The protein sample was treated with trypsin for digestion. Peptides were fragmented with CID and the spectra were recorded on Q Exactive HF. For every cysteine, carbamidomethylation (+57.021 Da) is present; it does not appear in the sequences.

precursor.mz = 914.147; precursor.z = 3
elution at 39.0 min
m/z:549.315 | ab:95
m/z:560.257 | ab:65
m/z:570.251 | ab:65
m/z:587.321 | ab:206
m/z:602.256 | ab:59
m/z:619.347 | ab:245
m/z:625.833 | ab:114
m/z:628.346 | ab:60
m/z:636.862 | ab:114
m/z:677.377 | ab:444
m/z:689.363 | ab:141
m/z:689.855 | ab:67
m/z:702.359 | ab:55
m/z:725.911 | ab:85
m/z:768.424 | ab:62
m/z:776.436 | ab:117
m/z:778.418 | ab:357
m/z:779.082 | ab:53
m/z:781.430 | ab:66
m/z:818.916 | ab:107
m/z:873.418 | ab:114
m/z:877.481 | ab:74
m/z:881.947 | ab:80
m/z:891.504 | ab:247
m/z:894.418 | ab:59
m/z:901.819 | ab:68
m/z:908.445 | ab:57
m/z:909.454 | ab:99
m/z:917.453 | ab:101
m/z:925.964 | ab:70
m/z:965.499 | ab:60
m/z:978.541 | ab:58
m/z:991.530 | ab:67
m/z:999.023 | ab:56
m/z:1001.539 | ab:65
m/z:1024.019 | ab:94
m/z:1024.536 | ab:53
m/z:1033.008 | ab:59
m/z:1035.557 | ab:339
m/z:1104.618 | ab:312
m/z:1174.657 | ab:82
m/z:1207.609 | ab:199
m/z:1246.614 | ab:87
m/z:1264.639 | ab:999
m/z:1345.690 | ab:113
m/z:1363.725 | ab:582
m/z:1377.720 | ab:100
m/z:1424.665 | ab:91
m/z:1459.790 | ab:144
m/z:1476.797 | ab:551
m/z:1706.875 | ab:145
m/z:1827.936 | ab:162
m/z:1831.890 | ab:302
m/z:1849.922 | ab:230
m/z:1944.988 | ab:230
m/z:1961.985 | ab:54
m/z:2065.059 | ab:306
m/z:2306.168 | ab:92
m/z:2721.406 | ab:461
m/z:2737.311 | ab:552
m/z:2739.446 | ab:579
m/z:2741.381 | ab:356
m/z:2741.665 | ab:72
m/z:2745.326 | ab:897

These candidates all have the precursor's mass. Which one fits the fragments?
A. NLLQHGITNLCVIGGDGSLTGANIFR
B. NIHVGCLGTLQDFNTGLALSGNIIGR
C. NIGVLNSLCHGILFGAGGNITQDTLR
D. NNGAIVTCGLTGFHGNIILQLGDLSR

NLLQHGITNLCVIGGDGSLTGANIFR (A). Matched b and y ions stand at 20 for A, 0 for B, 1 for C and 0 for D.

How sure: near certain, 99%
Explained peaks: 549.315 [y4], 677.377 [y6], 689.363 [y14²⁺], 776.436 [b7], 778.418 [y7], 818.916 [y16²⁺], 877.481 [b8], 881.947 [b17²⁺], 891.504 [y8], 978.541 [y9], 991.530 [b9], 1024.019 [b20-NH3²⁺], 1035.557 [y10], 1104.618 [b10], 1207.609 [y12], 1246.614 [b11-H2O], 1264.639 [b11], 1345.690 [b12-H2O], 1363.725 [b12], 1377.720 [y14], 1459.790 [b13-NH3], 1476.797 [b13], 1831.890 [b18-H2O], 1849.922 [b18], 1944.988 [b19-H2O], 2306.168 [b23]